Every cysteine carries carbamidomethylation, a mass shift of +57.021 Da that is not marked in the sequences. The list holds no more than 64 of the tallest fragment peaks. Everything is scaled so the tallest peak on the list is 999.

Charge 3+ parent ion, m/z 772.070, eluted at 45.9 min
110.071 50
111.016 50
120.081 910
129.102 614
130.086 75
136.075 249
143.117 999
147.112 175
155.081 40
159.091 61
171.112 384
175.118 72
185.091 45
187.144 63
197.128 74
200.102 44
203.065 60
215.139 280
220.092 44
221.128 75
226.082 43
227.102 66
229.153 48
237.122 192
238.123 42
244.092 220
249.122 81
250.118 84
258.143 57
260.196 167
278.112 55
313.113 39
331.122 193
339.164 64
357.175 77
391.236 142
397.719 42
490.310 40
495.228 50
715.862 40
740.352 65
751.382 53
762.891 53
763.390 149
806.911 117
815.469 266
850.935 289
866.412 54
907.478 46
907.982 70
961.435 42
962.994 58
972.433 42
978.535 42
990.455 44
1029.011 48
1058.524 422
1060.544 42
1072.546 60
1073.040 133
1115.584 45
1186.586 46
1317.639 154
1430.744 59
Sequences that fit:
1) GLSDQLAQAISDHYPVEVMLK (90%)
Modifications: none; Elemental formula: C102H164N26O33S; Calculated monoisotopic mass: 2313.1675 Da; Explained intensity: 60%; Source protein: Deoxyribonuclease-1 (DNASE1, P24855); Residues: 262-282; Taxon: Homo sapiens; Measured neutral mass: 2313.188 Da
What each peak is:
110.071 50 imm H
111.016 50 unassigned
120.081 910 unassigned
129.102 614 y1-18
130.086 75 y1-17
136.075 249 imm Y
143.117 999 a2
147.112 175 y1
155.081 40 unassigned
159.091 61 unassigned
171.112 384 b2
175.118 72 unassigned
185.091 45 unassigned
187.144 63 unassigned
197.128 74 internal-PV
200.102 44 internal-AQ
203.065 60 internal-SD
215.139 280 unassigned
220.092 44 unassigned
221.128 75 unassigned
226.082 43 unassigned
227.102 66 unassigned
229.153 48 unassigned
237.122 192 unassigned
238.123 42 unassigned
244.092 220 internal-DQ
249.122 81 unassigned
250.118 84 unassigned
258.143 57 b3
260.196 167 y2
278.112 55 unassigned
313.113 39 internal-SDQ-18
331.122 193 internal-SDQ
339.164 64 unassigned
357.175 77 internal-DQL
391.236 142 y3
397.719 42 unassigned
490.310 40 y4
495.228 50 unassigned
715.862 40 y12^2
740.352 65 unassigned
751.382 53 y13^2
762.891 53 unassigned
763.390 149 unassigned
806.911 117 y14-17^2
815.469 266 y7
850.935 289 y15^2
866.412 54 unassigned
907.478 46 y16^2
907.982 70 y16^2 13C
961.435 42 unassigned
962.994 58 y17-17^2
972.433 42 unassigned
978.535 42 y8
990.455 44 unassigned
1029.011 48 y18^2
1058.524 422 unassigned
1060.544 42 unassigned
1072.546 60 y19^2
1073.040 133 y19^2 13C
1115.584 45 y9
1186.586 46 unassigned
1317.639 154 y11
1430.744 59 y12

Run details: Material from Homo sapiens was analysed. Conditions of this sample: material: urine; clinical group: healthy; extract: protein fraction (ultrafiltration retentate, digested); fraction: fraction 6; method: LC-MS/MS, Q Exactive. Fragmented using HCD.